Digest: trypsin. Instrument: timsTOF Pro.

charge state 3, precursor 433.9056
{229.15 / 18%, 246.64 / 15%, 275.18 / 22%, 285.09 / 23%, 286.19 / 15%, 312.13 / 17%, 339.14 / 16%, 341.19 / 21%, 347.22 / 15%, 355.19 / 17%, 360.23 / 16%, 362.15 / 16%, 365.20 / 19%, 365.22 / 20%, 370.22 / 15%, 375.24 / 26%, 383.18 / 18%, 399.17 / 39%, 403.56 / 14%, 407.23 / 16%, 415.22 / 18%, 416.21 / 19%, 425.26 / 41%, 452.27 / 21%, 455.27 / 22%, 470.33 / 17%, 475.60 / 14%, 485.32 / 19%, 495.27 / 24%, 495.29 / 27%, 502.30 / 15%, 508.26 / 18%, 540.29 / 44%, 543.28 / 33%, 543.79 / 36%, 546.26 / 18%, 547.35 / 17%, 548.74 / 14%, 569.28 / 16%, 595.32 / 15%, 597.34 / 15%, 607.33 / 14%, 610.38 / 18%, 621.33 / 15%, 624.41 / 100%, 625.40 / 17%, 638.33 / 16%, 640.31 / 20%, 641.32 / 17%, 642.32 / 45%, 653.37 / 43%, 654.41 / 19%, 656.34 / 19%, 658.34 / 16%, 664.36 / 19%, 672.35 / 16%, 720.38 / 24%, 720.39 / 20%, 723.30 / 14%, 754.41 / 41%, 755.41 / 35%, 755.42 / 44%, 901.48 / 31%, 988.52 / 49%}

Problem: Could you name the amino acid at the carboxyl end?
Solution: Arginine, symbol R.

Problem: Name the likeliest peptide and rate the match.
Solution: TIPSFTIDHIR
Est. probability: 99%
Also possible: none found

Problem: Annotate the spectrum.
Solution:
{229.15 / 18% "none", 246.64 / 15% "none", 275.18 / 22% "none", 285.09 / 23% "none", 286.19 / 15% "none", 312.13 / 17% "none", 339.14 / 16% "none", 341.19 / 21% "none", 347.22 / 15% "none", 355.19 / 17% "none", 360.23 / 16% "none", 362.15 / 16% "none", 365.20 / 19% "none", 365.22 / 20% "none", 370.22 / 15% "none", 375.24 / 26% "none", 383.18 / 18% "none", 399.17 / 39% "none", 403.56 / 14% "none", 407.23 / 16% "none", 415.22 / 18% "none", 416.21 / 19% "none", 425.26 / 41% "y3", 452.27 / 21% "none", 455.27 / 22% "none", 470.33 / 17% "none", 475.60 / 14% "none", 485.32 / 19% "none", 495.27 / 24% "none", 495.29 / 27% "none", 502.30 / 15% "none", 508.26 / 18% "none", 540.29 / 44% "y4", 543.28 / 33% "y9++", 543.79 / 36% "y9++ iso1", 546.26 / 18% "none", 547.35 / 17% "none", 548.74 / 14% "none", 569.28 / 16% "none", 595.32 / 15% "none", 597.34 / 15% "none", 607.33 / 14% "none", 610.38 / 18% "none", 621.33 / 15% "none", 624.41 / 100% "none", 625.40 / 17% "none", 638.33 / 16% "none", 640.31 / 20% "none", 641.32 / 17% "none", 642.32 / 45% "none", 653.37 / 43% "y5", 654.41 / 19% "none", 656.34 / 19% "none", 658.34 / 16% "none", 664.36 / 19% "none", 672.35 / 16% "none", 720.38 / 24% "none", 720.39 / 20% "none", 723.30 / 14% "none", 754.41 / 41% "y6", 755.41 / 35% "none", 755.42 / 44% "none", 901.48 / 31% "y7", 988.52 / 49% "y8"}

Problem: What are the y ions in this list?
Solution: y3, y4, y5, y6, y7, y8 and y9.

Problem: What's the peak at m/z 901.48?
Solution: Assignment for m/z 901.48: y7, i.e. the last 7 residues (FTIDHIR), charge 1+.